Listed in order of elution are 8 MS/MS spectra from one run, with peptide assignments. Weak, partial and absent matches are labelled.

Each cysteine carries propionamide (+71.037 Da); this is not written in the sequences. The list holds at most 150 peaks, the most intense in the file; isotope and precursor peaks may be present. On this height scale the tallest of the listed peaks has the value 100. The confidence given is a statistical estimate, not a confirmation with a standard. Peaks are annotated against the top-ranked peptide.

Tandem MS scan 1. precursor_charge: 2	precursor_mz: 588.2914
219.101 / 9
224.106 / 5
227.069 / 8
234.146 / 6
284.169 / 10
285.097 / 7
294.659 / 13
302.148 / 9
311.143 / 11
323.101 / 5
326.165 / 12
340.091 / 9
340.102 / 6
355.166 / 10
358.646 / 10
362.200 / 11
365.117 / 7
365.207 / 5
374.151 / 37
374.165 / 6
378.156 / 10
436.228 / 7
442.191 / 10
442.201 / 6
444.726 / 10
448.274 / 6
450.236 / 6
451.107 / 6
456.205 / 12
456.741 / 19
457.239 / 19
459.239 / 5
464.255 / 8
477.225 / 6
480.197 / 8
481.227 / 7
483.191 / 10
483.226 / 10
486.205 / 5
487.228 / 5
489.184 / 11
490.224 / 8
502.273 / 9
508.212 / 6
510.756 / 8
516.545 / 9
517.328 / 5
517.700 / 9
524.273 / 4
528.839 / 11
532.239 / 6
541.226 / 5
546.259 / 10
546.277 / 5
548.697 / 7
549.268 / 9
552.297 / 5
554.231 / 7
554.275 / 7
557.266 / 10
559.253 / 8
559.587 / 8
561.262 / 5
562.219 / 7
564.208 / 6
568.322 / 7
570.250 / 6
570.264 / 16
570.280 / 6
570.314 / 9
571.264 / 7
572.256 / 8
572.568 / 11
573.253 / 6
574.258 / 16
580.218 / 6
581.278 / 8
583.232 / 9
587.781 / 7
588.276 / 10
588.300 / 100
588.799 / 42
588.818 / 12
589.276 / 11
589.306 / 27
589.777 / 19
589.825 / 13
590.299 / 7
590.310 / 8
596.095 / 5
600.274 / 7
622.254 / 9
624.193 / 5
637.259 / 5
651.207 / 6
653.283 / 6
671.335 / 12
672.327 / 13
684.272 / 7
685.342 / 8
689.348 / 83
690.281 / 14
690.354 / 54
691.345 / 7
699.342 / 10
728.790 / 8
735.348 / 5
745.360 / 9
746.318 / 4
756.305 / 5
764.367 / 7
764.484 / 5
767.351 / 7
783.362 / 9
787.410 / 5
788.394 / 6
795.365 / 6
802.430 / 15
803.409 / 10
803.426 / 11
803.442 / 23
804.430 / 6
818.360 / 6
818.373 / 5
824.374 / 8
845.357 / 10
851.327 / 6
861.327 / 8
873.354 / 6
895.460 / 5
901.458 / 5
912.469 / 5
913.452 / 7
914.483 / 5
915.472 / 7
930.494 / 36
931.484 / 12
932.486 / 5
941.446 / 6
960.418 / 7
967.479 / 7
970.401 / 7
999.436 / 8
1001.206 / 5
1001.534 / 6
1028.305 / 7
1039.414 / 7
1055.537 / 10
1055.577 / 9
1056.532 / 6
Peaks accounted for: 234.146 = y2, 294.659 = y5++, 355.166 = PEQ internal, 362.200 = y3, 374.151 = b3, 456.741 = y8-H2O++, 457.239 = y8-NH3++, 459.239 = a4, 487.228 = b4, 570.264 = b5-H2O, 570.280 = y5-H2O, 571.264 = b5-H2O isotope, 671.335 = y6-H2O, 672.327 = y6-NH3, 685.342 = b6, 689.348 = y6, 690.354 = y6 isotope, 802.430 = y7, 803.426 = y7 isotope, 804.430 = y7 2nd isotope, 912.469 = y8-H2O, 913.452 = y8-NH3, 930.494 = y8, 1001.534 = y9
Peptide: CAQITPEQSK
Estimated confidence: 98%
Lower-ranked matches: none found
Modifications: only the fixed ones
Monoisotopic mass: 1174.5652 Da
Residues whose order the peaks leave open: S9-K10

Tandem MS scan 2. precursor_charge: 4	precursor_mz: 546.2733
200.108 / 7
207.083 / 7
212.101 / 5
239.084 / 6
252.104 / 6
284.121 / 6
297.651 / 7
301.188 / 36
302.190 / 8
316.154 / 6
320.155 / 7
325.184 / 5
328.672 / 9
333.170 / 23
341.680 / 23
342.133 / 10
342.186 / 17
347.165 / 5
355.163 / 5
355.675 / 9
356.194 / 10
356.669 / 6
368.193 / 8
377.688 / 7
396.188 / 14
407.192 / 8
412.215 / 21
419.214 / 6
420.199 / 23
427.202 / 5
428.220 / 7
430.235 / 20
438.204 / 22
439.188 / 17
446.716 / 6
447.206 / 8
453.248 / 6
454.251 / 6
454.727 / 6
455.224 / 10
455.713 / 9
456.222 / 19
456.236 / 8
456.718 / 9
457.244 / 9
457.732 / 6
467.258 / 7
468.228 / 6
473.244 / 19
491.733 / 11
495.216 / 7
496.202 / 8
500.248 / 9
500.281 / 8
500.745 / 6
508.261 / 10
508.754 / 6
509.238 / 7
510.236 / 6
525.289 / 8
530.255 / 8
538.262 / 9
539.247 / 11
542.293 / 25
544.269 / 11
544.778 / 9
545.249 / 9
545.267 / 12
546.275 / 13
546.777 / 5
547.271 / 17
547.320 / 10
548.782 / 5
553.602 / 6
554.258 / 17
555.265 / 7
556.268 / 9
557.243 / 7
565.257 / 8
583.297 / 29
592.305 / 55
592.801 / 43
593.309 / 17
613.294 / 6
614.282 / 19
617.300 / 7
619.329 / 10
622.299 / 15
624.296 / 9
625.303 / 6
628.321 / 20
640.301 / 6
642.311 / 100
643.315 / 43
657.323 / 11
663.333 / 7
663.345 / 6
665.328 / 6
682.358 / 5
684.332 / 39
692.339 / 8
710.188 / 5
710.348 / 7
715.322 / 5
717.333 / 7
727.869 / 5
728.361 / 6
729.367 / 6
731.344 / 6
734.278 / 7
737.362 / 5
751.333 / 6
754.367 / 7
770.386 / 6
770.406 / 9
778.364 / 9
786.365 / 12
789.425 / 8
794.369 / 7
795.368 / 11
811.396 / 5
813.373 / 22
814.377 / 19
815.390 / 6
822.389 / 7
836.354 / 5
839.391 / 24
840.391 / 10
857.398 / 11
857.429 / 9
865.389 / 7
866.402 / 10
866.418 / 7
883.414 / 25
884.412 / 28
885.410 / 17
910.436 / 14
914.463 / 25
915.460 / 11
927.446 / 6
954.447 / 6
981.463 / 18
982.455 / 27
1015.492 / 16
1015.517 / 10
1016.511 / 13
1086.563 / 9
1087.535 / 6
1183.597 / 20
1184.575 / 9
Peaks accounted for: 301.188 = y3, 302.190 = y3 isotope, 320.155 = b7-H2O++, 342.133 = PDE internal, 355.163 = b4-NH3, 355.675 = b8-H2O++, 412.215 = y4-H2O, 420.199 = b9-H2O++, 430.235 = y4, 439.188 = PDEP internal, 455.224 = b5-H2O, 455.713 = b10-H2O++, 457.732 = y9++, 473.244 = b5, 491.733 = b11-NH3++, 500.248 = b11++, 508.261 = y10++, 538.262 = b6-H2O, 539.247 = b6-NH3, 542.293 = PATGSK internal, 546.275 = prec++++, 556.268 = b6, 583.297 = y12-H2O++, 592.305 = y12++, 624.296 = y6-H2O, 625.303 = y6-H2O isotope, 640.301 = b7-NH3, 642.311 = y6, 643.315 = y6 isotope, 657.323 = b7, 663.333 = b15++, 663.345 = y14++, 710.348 = b8-H2O, 727.869 = y15++, 728.361 = b8, 729.367 = b8 isotope, 754.367 = y16-H2O++, 770.406 = y7, 839.391 = b9-H2O, 840.391 = b9-H2O isotope, 857.398 = b9, 857.429 = y8, 910.436 = b10-H2O, 914.463 = y9, 915.460 = y9 isotope, 981.463 = b11-H2O, 982.455 = b11-NH3, 1015.517 = y10, 1086.563 = y11, 1183.597 = y12
Peptide: KGEGTT[Dehydrated]TAEAAPATGSKPDEPGK
Estimated confidence: 40%
Lower-ranked matches: KGEGT[Dehydrated]TTAEAAPATGSKPDEPGK (30%); KGE[Dehydrated]GTTTAEAAPATGSKPDEPGK (15%)
Localization is not certain.
Source protein: Neuromodulin (GAP43, P17677)
Location: 81-103

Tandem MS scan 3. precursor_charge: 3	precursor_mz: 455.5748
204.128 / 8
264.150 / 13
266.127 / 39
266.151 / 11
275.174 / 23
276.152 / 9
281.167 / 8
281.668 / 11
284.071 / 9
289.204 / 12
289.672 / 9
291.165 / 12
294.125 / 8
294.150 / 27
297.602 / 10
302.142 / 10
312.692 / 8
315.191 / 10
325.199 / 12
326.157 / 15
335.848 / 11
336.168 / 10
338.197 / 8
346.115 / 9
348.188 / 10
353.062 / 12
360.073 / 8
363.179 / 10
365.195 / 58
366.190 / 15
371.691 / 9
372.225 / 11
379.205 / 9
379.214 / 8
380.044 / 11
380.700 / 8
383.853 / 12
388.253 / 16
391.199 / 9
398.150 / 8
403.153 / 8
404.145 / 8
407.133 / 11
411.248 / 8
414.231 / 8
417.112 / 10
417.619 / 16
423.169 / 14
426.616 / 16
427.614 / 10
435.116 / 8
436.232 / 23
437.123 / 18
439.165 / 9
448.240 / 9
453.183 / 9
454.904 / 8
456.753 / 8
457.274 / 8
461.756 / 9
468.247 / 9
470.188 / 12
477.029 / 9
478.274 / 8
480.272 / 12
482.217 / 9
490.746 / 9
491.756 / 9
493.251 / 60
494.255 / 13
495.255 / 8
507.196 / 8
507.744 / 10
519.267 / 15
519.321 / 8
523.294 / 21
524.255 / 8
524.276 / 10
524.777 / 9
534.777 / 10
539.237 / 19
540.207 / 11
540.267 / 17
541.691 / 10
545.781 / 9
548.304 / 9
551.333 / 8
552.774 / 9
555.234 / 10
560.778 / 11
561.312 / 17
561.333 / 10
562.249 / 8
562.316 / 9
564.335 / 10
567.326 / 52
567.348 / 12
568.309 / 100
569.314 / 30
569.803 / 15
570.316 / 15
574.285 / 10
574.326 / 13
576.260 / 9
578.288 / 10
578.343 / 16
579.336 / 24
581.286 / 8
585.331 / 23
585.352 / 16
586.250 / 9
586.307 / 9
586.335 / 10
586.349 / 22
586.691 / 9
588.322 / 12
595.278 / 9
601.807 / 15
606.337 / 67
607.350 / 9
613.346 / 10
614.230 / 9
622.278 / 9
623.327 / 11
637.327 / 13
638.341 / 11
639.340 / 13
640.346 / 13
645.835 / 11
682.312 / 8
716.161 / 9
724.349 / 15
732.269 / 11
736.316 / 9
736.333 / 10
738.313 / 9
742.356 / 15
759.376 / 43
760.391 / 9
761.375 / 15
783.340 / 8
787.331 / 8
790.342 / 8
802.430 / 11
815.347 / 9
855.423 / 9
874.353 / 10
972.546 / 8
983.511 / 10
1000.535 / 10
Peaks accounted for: 275.174 = y3, 365.195 = b4, 388.253 = y4, 436.232 = AVHQ internal, 457.274 = y5, 478.274 = VHQL internal, 491.756 = y9-H2O++, 493.251 = b5, 494.255 = b5 isotope, 495.255 = b5 2nd isotope, 545.781 = b10++, 560.778 = y10-NH3++, 567.326 = y6-H2O, 568.309 = y6-NH3, 569.314 = y6-NH3 isotope, 570.316 = y6-NH3 2nd isotope, 578.343 = a6, 581.286 = b11++, 585.331 = y6, 588.322 = b6-H2O, 606.337 = b6, 645.835 = y12-NH3++, 742.356 = y7-NH3, 759.376 = y7, 855.423 = y8-NH3, 983.511 = y9-NH3, 1000.535 = y9
Peptide: GAVHQLCQS[Dehydrated]LAGK
Estimated confidence: 85%
Lower-ranked matches: none found
Modifications: dehydration on S9
Monoisotopic mass: 1363.7031 Da
Source protein: Dihydropteridine reductase (QDPR, P09417)
Location: 155-167
Residues whose order the peaks leave open: G1-H4, G12-K13

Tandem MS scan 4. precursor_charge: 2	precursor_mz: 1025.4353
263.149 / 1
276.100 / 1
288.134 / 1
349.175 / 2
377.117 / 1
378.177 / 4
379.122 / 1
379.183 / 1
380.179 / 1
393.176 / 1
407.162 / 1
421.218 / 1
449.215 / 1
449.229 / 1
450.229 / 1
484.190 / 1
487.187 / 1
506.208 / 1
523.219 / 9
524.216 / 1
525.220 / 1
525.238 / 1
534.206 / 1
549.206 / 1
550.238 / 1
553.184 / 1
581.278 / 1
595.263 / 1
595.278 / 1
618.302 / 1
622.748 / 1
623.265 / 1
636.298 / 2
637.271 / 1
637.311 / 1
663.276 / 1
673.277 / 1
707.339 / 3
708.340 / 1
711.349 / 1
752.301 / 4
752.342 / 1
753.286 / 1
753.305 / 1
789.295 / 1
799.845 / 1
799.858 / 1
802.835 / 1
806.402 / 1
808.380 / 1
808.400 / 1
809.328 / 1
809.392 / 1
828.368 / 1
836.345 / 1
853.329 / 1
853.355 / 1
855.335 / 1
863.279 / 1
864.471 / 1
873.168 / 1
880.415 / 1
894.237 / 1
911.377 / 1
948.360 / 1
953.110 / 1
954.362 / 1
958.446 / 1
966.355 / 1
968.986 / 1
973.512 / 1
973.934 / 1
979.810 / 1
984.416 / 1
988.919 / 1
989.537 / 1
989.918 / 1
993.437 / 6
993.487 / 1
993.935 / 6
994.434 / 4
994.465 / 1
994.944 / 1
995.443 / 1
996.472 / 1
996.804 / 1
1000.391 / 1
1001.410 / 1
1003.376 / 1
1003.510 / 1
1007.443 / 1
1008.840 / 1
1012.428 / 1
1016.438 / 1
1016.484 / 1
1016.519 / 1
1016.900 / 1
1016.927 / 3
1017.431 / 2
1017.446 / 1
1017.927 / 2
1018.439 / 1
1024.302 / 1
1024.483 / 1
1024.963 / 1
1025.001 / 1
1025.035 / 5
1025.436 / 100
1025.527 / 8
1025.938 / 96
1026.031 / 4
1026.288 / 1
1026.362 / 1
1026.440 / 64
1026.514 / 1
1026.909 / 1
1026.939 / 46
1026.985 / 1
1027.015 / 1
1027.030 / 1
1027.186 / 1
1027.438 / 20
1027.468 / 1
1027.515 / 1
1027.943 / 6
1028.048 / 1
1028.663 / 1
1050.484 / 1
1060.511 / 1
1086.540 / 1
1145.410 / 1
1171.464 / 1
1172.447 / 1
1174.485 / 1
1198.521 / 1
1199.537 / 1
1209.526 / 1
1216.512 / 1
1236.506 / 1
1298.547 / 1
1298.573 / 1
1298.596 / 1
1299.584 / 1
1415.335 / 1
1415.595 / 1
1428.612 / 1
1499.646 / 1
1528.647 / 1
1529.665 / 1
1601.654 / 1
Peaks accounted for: 349.175 = y3, 523.219 = y4, 618.302 = y5-H2O, 636.298 = y5, 663.276 = b12-H2O++, 707.339 = y6, 708.340 = y6 isotope, 808.380 = y7, 993.487 = y9, 1000.391 = b8, 1016.438 = prec-H2O++, 1016.927 = prec-NH3++, 1017.431 = prec-NH3++ isotope, 1017.927 = prec-NH3++ 2nd isotope, 1025.436 = prec++, 1025.938 = prec++ isotope, 1050.484 = y10, 1171.464 = b10
Peptide: [Formyl]-HLDACETMGNATAICSDK
Estimated confidence: 30%
Lower-ranked matches: HLDACET[Formyl]MGNATAICSDK (5%)
Localization is not certain.

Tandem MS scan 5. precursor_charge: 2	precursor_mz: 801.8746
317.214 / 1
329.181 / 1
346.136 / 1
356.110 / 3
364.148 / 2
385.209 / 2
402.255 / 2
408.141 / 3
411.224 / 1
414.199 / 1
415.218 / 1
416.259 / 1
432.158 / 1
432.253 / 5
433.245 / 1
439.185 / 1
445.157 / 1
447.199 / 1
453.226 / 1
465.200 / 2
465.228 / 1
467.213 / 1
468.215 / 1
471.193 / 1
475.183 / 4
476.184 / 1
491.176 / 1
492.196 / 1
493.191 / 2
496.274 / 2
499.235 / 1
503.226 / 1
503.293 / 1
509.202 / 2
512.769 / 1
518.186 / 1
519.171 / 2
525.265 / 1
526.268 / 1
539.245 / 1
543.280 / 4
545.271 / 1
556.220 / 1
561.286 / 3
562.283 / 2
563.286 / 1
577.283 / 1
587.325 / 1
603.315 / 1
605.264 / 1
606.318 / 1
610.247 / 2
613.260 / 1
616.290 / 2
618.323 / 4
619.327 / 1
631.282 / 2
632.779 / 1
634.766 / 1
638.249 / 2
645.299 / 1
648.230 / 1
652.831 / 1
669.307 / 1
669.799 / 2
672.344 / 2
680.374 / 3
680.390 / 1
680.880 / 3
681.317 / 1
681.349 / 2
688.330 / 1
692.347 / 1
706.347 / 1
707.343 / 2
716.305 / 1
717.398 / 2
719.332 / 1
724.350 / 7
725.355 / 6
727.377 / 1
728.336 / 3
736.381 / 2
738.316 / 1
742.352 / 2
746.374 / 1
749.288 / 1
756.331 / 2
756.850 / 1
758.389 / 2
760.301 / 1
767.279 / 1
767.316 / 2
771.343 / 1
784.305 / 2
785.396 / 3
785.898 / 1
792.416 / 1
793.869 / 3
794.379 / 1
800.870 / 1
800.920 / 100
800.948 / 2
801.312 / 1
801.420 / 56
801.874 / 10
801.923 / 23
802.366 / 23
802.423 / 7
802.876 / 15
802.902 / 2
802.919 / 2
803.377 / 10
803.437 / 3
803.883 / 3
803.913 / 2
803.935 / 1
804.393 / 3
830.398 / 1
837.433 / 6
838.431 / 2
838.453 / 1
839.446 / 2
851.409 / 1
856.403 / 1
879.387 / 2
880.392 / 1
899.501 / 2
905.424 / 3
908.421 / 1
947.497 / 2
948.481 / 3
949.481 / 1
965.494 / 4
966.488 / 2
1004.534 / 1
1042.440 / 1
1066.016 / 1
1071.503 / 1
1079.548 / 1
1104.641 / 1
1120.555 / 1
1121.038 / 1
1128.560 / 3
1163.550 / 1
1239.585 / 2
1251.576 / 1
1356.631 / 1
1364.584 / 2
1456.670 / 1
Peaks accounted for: 317.214 = y3, 346.136 = b3-H2O, 364.148 = b3, 408.141 = YED internal, 415.218 = y4-NH3, 432.253 = y4, 475.183 = b4, 476.184 = b4 isotope, 491.176 = TDE[Dehydrated]Y internal, 518.186 = DE[Dehydrated]YQ internal, 543.280 = y5-H2O, 561.286 = y5, 610.247 = a5, 638.249 = b5, 669.307 = y11-NH3++, 706.347 = y6-H2O, 719.332 = y12-H2O++, 724.350 = y6, 725.355 = y6 isotope, 728.336 = y12++, 749.288 = b6-NH3, 801.874 = prec++, 837.433 = y7, 838.431 = y7 isotope, 879.387 = b7, 880.392 = b7 isotope, 947.497 = y8-H2O, 948.481 = y8-NH3, 949.481 = y8-NH3 isotope, 965.494 = y8, 1042.440 = b8, 1128.560 = y9, 1239.585 = y10
Peptide: FTDE[Dehydrated]YQLYEDIGK
Estimated confidence: 70%
Lower-ranked matches: FT[Dehydrated]DEYQLYEDIGK (10%); FTD[Dehydrated]EYQLYEDIGK (5%)
Localization is not certain.
Source protein: Calcium/calmodulin-dependent protein kinase type II subunit beta (CAMK2B, Q13554)
Location: 10-22

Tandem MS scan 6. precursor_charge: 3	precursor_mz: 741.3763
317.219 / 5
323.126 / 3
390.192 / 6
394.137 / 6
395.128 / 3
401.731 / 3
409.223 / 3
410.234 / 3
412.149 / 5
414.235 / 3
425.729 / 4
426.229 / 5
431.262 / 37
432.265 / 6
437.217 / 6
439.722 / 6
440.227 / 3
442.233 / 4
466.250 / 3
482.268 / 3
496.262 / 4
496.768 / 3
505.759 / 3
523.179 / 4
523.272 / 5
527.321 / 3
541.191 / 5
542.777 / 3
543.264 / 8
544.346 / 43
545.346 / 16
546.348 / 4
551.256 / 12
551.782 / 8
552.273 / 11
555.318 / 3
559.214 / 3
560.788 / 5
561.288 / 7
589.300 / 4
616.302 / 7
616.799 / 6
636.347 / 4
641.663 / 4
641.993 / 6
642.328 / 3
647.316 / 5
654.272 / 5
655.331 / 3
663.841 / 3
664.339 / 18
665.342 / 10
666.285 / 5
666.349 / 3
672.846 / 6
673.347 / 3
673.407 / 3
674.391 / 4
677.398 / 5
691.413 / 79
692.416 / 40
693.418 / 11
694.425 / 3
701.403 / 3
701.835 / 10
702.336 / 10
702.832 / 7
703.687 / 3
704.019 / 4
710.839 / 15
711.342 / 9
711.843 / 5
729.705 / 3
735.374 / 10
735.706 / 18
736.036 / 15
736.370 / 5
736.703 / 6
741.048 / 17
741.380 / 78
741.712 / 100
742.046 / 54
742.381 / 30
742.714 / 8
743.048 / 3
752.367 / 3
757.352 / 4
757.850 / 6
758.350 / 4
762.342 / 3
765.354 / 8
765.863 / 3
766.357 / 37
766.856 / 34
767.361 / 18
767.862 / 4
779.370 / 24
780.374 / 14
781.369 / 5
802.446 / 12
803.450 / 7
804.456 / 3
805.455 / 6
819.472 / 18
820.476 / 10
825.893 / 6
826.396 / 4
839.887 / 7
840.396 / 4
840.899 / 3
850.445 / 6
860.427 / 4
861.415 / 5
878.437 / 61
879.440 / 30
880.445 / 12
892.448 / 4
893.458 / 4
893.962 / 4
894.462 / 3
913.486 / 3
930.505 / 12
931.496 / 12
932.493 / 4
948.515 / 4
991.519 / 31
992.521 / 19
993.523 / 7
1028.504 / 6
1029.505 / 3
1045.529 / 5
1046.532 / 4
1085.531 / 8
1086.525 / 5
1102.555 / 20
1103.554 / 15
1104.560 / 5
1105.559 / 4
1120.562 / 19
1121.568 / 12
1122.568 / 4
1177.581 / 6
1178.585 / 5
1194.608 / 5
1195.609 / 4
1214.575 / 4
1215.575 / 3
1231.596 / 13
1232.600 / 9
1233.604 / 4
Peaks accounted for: no assignments
Peptide: unidentified

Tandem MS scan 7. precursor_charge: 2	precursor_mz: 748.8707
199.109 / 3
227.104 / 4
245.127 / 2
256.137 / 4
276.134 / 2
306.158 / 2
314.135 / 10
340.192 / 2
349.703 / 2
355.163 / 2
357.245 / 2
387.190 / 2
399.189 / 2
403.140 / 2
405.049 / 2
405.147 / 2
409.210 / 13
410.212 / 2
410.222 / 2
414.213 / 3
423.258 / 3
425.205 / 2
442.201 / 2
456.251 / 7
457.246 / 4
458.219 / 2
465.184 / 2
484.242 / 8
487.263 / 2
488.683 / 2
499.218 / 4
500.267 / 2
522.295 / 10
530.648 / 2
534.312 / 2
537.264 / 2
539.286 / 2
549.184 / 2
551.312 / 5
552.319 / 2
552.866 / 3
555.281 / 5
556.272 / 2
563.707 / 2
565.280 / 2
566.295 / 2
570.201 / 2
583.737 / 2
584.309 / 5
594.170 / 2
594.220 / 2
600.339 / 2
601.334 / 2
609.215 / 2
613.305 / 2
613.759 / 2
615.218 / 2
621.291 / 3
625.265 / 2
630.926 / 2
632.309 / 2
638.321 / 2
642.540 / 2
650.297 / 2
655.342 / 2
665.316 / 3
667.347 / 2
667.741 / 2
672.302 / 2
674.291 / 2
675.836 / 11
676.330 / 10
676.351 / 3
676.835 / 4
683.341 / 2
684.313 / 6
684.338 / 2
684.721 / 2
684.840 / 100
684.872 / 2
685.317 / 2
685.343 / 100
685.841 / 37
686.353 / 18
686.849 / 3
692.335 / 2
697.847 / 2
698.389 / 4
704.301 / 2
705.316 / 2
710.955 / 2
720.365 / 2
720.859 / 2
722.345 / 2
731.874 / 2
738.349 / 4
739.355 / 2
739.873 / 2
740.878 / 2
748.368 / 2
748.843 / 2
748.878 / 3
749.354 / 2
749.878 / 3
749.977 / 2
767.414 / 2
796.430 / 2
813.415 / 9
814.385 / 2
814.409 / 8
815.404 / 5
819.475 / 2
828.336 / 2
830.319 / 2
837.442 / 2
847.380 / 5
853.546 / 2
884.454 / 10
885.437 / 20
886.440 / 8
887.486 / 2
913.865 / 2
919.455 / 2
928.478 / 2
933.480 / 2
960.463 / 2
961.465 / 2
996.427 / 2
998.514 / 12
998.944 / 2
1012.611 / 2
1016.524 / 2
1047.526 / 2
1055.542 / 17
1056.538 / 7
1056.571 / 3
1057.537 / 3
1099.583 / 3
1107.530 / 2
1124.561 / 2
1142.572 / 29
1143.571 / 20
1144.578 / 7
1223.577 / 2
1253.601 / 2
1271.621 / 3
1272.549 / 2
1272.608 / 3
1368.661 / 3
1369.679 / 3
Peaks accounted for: 199.109 = PE-CO internal, 227.104 = PE internal, 314.135 = PES internal, 355.163 = b4, 387.190 = ESGL internal, 409.210 = y3, 410.212 = y3 isotope, 442.201 = b5, 484.242 = PESGL internal, 499.218 = b6, 522.295 = y4, 555.281 = PESGLA internal, 655.342 = a8, 665.316 = b8-H2O, 667.347 = y5-H2O, 675.836 = y12-H2O++, 676.330 = y12-NH3++, 676.835 = y12-NH3++ isotope, 683.341 = b8, 684.840 = y12++, 685.343 = y12++ isotope, 685.841 = y12++ 2nd isotope, 720.365 = y13++, 739.873 = prec-H2O++, 885.437 = y7, 886.440 = y7 isotope, 998.514 = y8, 1055.542 = y9, 1056.538 = y9 isotope, 1057.537 = y9 2nd isotope, 1124.561 = y10-H2O, 1142.572 = y10, 1143.571 = y10 isotope, 1144.578 = y10 2nd isotope, 1253.601 = y11-H2O, 1271.621 = y11, 1368.661 = y12
Peptide: GAPESGLAEYLFDK
Estimated confidence: 99%
Lower-ranked matches: none found
Modifications: none
Monoisotopic mass: 1495.7195 Da
Source protein: Ferritin heavy chain (FTH1, P02794)
Location: 160-173
Residues whose order the peaks leave open: E9-Y10, F12-K14

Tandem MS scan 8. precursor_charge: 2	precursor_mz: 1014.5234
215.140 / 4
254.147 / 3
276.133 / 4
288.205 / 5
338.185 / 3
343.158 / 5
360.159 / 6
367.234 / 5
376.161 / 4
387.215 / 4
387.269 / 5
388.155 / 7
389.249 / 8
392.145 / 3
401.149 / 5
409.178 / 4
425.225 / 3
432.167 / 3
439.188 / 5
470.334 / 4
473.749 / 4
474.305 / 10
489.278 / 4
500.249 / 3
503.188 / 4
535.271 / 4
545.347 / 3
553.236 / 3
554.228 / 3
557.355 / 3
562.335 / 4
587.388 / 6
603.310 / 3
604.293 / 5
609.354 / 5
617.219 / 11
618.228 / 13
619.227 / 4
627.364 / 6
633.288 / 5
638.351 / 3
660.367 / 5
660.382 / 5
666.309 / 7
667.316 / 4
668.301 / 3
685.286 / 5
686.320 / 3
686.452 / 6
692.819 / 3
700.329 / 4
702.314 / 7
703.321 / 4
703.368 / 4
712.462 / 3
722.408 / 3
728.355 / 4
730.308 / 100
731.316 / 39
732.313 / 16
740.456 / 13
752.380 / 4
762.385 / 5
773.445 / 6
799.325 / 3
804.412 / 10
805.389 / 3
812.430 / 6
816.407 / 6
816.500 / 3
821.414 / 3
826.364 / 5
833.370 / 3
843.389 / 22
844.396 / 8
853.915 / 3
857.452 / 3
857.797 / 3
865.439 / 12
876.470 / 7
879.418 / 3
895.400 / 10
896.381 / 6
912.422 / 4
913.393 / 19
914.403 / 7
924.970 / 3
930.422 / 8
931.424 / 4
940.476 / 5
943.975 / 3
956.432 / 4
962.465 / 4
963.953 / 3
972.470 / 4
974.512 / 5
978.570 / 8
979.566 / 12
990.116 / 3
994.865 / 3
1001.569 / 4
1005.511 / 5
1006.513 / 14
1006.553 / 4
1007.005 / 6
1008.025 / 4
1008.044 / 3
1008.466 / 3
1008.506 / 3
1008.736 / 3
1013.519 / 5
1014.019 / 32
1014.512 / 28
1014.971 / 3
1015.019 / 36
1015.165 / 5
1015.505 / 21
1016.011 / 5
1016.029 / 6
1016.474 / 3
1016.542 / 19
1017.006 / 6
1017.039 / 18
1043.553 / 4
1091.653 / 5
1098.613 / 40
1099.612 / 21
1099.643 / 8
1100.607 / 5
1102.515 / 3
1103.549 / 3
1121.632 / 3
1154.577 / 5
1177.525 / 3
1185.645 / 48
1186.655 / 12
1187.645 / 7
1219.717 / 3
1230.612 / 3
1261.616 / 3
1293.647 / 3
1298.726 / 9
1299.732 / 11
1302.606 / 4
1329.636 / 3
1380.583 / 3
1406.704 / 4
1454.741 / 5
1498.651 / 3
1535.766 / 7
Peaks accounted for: 215.140 = LT internal, 343.158 = IDN internal, 360.159 = a3, 388.155 = b3, 389.249 = y3, 545.347 = y5, 617.219 = b5, 660.367 = y6, 702.314 = a6, 703.321 = a6 isotope, 730.308 = b6, 731.316 = b6 isotope, 773.445 = y7, 812.430 = y15-NH3++, 826.364 = b7-NH3, 843.389 = b7, 844.396 = b7 isotope, 912.422 = b8-H2O, 913.393 = b8-NH3, 914.403 = b8-NH3 isotope, 930.422 = b8, 931.424 = b8 isotope, 1001.569 = y9, 1005.511 = prec-H2O++, 1014.512 = prec++, 1015.019 = prec++ isotope, 1098.613 = y10, 1099.612 = y10 isotope, 1100.607 = y10 2nd isotope, 1185.645 = y11, 1186.655 = y11 isotope, 1298.726 = y12, 1299.732 = y12 isotope
Peptide: [Formyl]-DMIDNLLSPDLIDGVLTR
Estimated confidence: 85%
Lower-ranked matches: none found
Modifications: formylation on the N-terminus
Monoisotopic mass: 2027.0245 Da
Source protein: Glia-derived nexin (SERPINE2, P07093)
Location: 163-180
Residues whose order the peaks leave open: D1-I3, D4-N5, D10-L11, G14-V15, L16-R18

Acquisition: This sample is of Homo sapiens origin. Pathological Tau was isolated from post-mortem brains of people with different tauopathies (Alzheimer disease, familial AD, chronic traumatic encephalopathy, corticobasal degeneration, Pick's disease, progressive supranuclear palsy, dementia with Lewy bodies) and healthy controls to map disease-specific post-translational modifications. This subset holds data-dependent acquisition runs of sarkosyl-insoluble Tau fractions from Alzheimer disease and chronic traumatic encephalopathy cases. Experimental condition: material: cerebral cortex; clinical group: chronic traumatic encephalopathy; extract: sarkosyl-insoluble fraction. Enzyme used for proteolysis: trypsin. Analysis was carried out on timsTOF Pro.